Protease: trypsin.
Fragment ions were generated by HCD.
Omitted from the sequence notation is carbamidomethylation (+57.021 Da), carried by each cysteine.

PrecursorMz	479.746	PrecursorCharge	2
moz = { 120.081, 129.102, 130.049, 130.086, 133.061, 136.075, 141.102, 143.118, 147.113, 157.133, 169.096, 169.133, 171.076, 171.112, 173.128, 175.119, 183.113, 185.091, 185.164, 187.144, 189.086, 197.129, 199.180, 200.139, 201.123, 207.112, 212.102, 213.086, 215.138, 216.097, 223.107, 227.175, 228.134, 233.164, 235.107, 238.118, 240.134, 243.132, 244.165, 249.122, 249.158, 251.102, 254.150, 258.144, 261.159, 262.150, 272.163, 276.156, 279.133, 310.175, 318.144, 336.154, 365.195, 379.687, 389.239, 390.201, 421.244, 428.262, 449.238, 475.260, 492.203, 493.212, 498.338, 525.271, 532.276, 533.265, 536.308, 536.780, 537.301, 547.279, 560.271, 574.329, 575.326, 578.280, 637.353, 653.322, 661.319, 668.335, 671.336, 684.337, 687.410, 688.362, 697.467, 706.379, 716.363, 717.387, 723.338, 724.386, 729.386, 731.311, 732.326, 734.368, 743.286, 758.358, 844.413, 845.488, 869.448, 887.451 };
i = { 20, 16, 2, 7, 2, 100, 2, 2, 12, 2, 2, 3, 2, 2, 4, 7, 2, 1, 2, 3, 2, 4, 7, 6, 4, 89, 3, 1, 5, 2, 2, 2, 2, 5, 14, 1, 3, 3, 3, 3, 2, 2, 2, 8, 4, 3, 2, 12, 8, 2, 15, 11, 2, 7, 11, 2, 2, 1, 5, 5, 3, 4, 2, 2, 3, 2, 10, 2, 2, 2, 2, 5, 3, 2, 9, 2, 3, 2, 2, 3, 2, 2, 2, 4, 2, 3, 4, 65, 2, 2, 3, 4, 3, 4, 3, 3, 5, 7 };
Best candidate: AYSTFLEK
Reliability: 99%
Other possibilities: none
Intensity explained: 70%
Bond coverage: 7 of 7
Measured neutral mass: 957.477 Da
Identified fragments: {"imm. Y": 136.075, "a2": 207.112, "y6": 724.386, "imm. F": 120.081, "y1-H2O": 129.102, "internal STF-H2O": 318.144, "b2": 235.107, "y1": 147.113, "y2": 276.156, "y3": 389.239, "internal STF": 336.154, "y4": 536.308, "y5": 637.353, "y2-H2O": 258.144, "y1-NH3": 130.086, "y7": 887.451, "internal STFL": 449.238, "internal LE-CO": 215.138, "internal FL-CO": 233.164, "y6-H2O": 706.379, "internal FL": 261.159, "internal TF": 249.122, "internal LE": 243.132, "internal ST": 189.086, "internal YS": 251.102, "y5-H2O^2+": 310.175, "internal FLE": 390.201, "internal YS-CO": 223.107, "internal ST-H2O": 171.076}